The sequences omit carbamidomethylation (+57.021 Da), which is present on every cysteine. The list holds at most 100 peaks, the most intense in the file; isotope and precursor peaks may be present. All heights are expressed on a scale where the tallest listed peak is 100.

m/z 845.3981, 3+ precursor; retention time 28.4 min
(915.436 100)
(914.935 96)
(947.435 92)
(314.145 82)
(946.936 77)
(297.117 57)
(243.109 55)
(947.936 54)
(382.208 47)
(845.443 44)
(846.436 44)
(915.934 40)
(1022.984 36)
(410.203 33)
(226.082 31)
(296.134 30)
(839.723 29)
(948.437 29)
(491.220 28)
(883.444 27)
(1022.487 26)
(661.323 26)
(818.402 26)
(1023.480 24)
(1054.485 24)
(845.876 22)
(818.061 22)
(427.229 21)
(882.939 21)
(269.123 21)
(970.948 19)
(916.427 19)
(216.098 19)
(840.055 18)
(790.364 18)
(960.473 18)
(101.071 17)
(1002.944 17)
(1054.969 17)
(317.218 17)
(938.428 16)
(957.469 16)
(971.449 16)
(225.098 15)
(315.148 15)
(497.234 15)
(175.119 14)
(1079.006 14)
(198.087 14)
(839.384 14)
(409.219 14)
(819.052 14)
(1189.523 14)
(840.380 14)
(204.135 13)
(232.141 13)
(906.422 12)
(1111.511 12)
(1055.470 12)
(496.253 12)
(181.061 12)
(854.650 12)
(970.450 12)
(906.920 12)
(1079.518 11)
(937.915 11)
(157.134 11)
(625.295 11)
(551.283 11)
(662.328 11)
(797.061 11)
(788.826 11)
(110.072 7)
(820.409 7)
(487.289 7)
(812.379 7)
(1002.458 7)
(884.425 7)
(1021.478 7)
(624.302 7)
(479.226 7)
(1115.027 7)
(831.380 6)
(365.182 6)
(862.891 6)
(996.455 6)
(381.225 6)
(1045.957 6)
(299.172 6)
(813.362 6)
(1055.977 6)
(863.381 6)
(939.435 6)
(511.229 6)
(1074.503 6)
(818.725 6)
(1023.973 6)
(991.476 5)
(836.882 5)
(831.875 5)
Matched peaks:
* 204.135 = y2+ +GK
* 317.218 = y3+ +L
* 551.283 = y5+ +SM[+15.9949]
* 884.425 = y8+ +SM[+15.9949]V
* 1021.478 = y9+ +H
* 862.891 = y16++
* 946.936 = y18++ +PA
* 1054.485 = y20++ +SQ
* 243.109 = b2+ +QN
* 314.145 = b3+ +A
* 427.229 = b4+ +I
* 487.289 = y5-CH4SO+
* 914.935 = y18-CH4SO++
* 938.428 = y18-NH3++
* 1002.458 = y19-NH3++
* 1022.487 = y20-CH4SO++
* 1045.957 = y20-NH3++
* 225.098 = b2-H2O+
* 226.082 = b2-NH3+
* 296.134 = b3-H2O+
* 297.117 = b3-NH3+
* 409.219 = b4-H2O+
* 410.203 = b4-NH3+
* 496.253 = b5-H2O+
* 497.234 = b5-NH3+
* 625.295 = b6-NH3+
* 101.071 = a1+
* 839.384 = p-H2O+++
* 839.723 = p-NH3+++
* 198.087 = SQ-H2O internal
* 216.098 = SQ internal
* 299.172 = NAI internal
* 110.072 = imm H
* 315.148 = b3+ iso1
* 840.055 = p-NH3+++ iso1
* 915.436 = y18-CH4SO++ iso1
* 915.934 = y18-CH4SO++ iso2
* 947.435 = y18++ iso1
* 947.936 = y18++ iso2
* 948.437 = y18++ iso3
* 1022.984 = y20-CH4SO++ iso1
* 1023.480 = y20-CH4SO++ iso2
* 1023.973 = y20-CH4SO++ iso3
Candidate: QNAISQPASGSTFSHHSM[+15.9949]VSM[+15.9949]LGK
Reliability: high
Alternatives: none
Modifications: oxidation on M18 and oxidation on M21; Formula: C105H168N32O37S2; Intensity explained: 60%; Bonds covered: 10 of 23; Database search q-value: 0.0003

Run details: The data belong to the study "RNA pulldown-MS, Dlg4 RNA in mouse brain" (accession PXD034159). Species sampled: Mus musculus. Sample details: material: brain lysate; extract: RNA pulldown eluate (biotin elution). Proteins were digested with trypsin. Mass spectrometer used: Q Exactive HF.